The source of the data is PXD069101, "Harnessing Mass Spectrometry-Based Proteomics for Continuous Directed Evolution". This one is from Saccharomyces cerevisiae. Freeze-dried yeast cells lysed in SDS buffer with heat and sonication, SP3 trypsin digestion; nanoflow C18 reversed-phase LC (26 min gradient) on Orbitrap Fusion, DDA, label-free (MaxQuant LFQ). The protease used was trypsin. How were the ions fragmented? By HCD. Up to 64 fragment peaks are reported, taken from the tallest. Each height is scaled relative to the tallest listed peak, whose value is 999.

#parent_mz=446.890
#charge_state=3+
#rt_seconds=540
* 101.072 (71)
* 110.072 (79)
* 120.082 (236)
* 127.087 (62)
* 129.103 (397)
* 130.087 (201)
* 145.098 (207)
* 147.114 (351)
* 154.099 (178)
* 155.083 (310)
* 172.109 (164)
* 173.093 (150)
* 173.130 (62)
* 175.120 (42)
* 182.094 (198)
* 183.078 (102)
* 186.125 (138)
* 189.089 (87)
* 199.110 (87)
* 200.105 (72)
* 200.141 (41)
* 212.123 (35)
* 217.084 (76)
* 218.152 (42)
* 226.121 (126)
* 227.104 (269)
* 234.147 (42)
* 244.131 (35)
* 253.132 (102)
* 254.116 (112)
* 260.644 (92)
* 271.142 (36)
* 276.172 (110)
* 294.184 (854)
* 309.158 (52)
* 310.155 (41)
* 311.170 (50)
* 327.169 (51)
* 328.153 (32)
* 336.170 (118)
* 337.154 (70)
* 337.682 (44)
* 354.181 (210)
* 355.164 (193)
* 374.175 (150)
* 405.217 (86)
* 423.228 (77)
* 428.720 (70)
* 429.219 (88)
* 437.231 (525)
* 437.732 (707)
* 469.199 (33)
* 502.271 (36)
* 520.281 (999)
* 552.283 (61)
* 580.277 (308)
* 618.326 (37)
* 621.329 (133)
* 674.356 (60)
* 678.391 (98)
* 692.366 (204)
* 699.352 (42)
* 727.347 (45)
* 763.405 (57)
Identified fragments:
y1-H2O: 129.103
y1: 147.114
y3++: 145.098
y1-NH3: 130.087
immonium H: 110.072
y2: 218.152
y2-H2O: 200.141
b8++: 469.199
Putative peptide: HSEEMSVHIAAK
Certainty: probable, 90%
Alternatives: none in contention
Molecular formula: C56H91N17O19S; Calculated monoisotopic mass: 1337.6398 Da; Matched intensity: 14%; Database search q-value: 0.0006; Source protein: Multifunctional protein URA2 (URA2, P07259); Position in protein: 2012-2023; Protein's organism: Saccharomyces cerevisiae; Residues whose order the peaks leave open: H1-H8